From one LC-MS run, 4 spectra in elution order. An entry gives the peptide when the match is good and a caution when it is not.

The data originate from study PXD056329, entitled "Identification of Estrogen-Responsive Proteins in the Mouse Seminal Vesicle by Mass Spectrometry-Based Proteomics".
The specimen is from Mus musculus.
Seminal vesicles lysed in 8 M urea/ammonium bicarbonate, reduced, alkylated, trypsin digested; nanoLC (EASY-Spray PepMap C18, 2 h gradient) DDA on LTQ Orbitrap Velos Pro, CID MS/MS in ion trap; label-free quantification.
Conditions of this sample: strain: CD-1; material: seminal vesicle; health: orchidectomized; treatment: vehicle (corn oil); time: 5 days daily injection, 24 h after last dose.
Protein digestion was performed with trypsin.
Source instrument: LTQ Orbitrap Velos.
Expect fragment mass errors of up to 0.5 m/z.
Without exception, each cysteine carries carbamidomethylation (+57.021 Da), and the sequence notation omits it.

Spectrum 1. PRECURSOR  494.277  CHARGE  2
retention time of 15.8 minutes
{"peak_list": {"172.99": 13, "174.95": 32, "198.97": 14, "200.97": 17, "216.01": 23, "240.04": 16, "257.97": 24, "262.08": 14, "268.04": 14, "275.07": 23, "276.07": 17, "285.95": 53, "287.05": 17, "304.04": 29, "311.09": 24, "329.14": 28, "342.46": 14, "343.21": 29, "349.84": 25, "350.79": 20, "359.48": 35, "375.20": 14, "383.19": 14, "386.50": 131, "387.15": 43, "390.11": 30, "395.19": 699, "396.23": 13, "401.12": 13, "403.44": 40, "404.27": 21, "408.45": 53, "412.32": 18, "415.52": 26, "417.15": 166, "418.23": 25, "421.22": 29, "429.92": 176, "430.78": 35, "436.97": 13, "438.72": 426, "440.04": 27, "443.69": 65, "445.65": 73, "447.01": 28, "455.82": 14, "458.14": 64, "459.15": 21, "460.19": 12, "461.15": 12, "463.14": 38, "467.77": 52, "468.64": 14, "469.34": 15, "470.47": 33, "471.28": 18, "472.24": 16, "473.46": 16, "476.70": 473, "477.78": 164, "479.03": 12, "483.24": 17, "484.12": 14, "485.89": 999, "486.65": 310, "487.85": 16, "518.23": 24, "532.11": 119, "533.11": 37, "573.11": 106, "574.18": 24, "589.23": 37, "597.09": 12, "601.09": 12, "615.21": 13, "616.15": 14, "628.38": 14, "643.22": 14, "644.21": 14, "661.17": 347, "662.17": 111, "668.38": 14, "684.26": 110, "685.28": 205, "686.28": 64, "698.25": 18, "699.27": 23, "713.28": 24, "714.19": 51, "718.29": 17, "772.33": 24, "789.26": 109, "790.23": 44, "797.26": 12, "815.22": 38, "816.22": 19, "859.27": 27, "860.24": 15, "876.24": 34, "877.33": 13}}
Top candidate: (ac)-SSSPVNVKK - moderate, 75%; else anything else - very weak, 25%
Annotation:
275.07 y2
304.04 b3
386.50 y7(2+)
429.92 y8(2+)
684.26 y6
685.28 a7
713.28 b7

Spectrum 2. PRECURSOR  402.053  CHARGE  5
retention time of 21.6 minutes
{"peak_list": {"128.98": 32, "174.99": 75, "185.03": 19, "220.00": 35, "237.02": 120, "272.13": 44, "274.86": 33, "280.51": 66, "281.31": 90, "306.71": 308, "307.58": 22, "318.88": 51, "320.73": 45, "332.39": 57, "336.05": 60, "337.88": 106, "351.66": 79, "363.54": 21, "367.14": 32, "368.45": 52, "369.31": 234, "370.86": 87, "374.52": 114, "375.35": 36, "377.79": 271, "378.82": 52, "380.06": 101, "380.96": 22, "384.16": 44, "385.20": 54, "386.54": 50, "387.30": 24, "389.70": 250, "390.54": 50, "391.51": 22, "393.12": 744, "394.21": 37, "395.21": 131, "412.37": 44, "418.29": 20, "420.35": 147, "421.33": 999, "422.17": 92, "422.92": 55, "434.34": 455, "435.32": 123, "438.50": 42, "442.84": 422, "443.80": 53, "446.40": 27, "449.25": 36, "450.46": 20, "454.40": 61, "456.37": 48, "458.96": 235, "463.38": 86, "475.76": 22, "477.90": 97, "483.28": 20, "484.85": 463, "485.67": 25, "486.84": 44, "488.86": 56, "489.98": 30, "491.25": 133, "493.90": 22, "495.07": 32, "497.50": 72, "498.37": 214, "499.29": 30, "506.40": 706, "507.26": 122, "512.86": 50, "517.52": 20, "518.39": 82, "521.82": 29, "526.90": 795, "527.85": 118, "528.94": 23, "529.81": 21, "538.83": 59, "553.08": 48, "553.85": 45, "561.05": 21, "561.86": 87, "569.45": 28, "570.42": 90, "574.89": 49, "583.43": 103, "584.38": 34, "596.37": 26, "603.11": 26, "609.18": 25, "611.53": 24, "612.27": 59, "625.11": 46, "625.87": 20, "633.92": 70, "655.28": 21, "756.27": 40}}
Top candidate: none found

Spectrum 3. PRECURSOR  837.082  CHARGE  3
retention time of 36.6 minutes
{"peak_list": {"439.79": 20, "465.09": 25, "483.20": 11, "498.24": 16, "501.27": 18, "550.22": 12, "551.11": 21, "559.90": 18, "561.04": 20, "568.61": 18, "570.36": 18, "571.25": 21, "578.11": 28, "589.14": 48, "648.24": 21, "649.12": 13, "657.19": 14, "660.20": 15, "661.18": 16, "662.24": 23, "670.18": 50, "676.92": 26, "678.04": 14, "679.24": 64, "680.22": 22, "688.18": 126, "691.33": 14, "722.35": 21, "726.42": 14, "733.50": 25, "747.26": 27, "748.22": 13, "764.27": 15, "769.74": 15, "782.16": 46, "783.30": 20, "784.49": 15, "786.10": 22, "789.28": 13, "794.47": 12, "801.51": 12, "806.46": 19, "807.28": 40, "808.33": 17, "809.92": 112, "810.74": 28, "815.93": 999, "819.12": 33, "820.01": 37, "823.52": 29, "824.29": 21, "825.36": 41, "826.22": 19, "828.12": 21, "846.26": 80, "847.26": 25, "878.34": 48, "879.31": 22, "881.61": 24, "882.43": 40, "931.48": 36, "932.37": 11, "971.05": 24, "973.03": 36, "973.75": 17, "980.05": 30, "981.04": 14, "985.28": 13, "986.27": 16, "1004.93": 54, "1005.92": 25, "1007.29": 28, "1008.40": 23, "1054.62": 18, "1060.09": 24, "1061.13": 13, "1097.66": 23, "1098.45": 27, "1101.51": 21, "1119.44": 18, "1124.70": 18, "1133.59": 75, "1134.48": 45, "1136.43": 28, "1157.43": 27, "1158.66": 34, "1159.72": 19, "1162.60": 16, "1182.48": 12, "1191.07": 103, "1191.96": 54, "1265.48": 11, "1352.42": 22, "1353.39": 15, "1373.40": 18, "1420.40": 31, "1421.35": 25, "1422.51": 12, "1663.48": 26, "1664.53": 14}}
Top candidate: KGESVM(ox)VVPTLSEEEAKQCFPK - very strong, 99%
Formula: C108H177N27O37S2; Organism: Mus musculus; Stretches of unproven order: G2-V5, P9-T10, S12-E13, P21-K22
Annotation:
551.11 y4
648.24 b6
662.24 y5-NH3
676.92 y11(2+)
679.24 y5
680.22 y5+i
733.50 y12(2+)
747.26 b7
748.22 b7+i
807.28 y6
808.33 y6+i
815.93 b15(2+)
846.26 b8
847.26 b8+i
878.34 y7
879.31 y7+i
931.48 y16(2+)
980.05 b18(2+)
1004.93 y17(2+)
1007.29 y8
1008.40 y8+i
1060.09 b19(2+)
1133.59 b20(2+)
1136.43 y9
1157.43 b11
1191.07 y21(2+)
1352.42 y11
1353.39 y11+i

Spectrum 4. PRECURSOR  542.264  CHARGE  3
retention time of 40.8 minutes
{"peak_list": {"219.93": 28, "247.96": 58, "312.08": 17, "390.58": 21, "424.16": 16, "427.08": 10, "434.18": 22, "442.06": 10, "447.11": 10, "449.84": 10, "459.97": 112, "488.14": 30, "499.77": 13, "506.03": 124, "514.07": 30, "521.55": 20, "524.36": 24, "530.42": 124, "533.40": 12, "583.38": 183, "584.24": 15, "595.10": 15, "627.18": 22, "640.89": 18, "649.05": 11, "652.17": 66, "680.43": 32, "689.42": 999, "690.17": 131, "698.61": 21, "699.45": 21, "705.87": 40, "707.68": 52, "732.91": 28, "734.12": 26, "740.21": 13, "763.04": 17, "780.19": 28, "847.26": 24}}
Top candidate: CSPDPGLSALLSDHR - very strong, 99%
Formula: C67H109N21O24S; Organism: Mus musculus; Stretches of unproven order: P3-D4, P5-G6, L7-L10, S12-R15
Annotation:
219.93 a2
247.96 b2
434.18 b9-H2O(2+)
459.97 b4
506.03 y9(2+)
514.07 y4
583.38 y11(2+)
627.18 y5
689.42 y13(2+)
732.91 y14(2+)